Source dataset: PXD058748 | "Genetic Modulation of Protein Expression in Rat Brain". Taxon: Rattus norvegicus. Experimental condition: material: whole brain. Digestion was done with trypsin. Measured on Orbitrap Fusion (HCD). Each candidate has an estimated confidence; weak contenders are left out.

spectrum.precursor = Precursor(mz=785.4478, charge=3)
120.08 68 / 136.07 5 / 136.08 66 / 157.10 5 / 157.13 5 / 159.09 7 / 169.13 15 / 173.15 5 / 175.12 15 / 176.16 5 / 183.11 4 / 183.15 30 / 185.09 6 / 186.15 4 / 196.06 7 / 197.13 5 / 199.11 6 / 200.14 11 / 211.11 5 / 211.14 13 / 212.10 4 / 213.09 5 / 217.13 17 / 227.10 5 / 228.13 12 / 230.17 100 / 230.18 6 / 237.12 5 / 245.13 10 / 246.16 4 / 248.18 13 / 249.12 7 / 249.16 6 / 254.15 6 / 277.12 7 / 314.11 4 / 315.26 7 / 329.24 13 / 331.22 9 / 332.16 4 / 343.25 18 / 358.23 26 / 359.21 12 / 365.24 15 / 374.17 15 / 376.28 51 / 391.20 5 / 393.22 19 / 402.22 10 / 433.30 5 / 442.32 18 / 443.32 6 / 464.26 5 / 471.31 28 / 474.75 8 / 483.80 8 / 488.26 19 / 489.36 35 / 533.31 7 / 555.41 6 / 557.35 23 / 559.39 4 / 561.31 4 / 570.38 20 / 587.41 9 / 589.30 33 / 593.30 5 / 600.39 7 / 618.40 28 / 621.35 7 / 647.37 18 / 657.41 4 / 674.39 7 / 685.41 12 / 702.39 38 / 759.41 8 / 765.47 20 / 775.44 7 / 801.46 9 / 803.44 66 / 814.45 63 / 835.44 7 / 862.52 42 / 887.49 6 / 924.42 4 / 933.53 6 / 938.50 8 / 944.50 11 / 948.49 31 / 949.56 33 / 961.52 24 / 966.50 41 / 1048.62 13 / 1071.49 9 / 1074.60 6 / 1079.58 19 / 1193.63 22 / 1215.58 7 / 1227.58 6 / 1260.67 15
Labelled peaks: 376.28 y1 +K(tmt); 489.36 y2 +L; 618.40 y3 +E; 765.47 y4 +F; 862.52 y5 +P; 949.56 y6 +S; 1048.62 y7 +V; 359.21 b1 +(tmt)-E; 488.26 b2 +E; 589.30 b3 +T; 702.39 b4 +L; 803.44 b5 +T; 966.50 b6 +Y; 1079.58 b7 +L; 1193.63 b8 +N; 600.39 y3-18; 948.49 b6-18; 331.22 a1; 561.31 a3; 674.39 a4; 775.44 a5; 938.50 a6; 157.10 internal SP-28; 185.09 internal SP; 200.14 internal LN-28; 217.13 internal PF-28; 228.13 internal LN; 245.13 internal PF; 249.12 internal FE-28; 277.12 internal FE; 332.16 internal SPF; 374.17 internal PFE; 391.20 internal YLN; 120.08 Imm-F; 136.08 Imm-Y; 230.17 tag ion
Best candidate: (tmt)-EETLTYLNIVSPFELK(tmt) 99%
PTMs: a TMT 6/10/11-plex tag on the N-terminus and a TMT 6/10/11-plex tag on K16
Monoisotopic mass: 2353.3187 Da
Mass error: +1.2 ppm
Bonds covered: 15 of 15
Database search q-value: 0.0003
Observed mass: 2353.322 Da
Residues whose order the peaks leave open: none